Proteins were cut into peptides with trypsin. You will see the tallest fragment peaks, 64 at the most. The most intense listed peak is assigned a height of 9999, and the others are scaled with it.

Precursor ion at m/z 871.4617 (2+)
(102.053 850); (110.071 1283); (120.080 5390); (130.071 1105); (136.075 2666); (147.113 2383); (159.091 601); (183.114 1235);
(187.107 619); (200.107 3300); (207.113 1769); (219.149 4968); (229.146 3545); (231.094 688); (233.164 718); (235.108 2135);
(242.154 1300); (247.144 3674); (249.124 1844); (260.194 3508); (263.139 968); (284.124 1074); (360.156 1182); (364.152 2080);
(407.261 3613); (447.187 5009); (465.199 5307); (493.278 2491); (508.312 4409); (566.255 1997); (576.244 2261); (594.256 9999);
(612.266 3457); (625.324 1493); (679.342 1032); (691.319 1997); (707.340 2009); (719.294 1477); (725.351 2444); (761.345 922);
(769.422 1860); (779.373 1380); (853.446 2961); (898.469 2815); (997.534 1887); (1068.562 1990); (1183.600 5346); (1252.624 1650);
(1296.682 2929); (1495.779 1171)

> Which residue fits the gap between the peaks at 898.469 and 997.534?
For a gap of 99.065, the match is valine (V), with residue mass 99.068.

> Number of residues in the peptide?
15 amino acid residues.

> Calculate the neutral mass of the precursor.
1740.909 Da; that is (m/z − 1.00728) times 2.

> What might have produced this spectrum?
#1 FVAQIDAVEYIFQAK (confidence 0.99)

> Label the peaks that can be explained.
m/z 120.080: Imm-F
m/z 1183.600: y_10
m/z 219.149: a_2
m/z 247.144: b_2
m/z 1296.682: y_11
m/z 898.469: y_7
m/z 136.075: Imm-Y
m/z 493.278: y_4
m/z 147.113: y_1
m/z 997.534: y_8
m/z 769.422: y_6
m/z 1495.779: y_13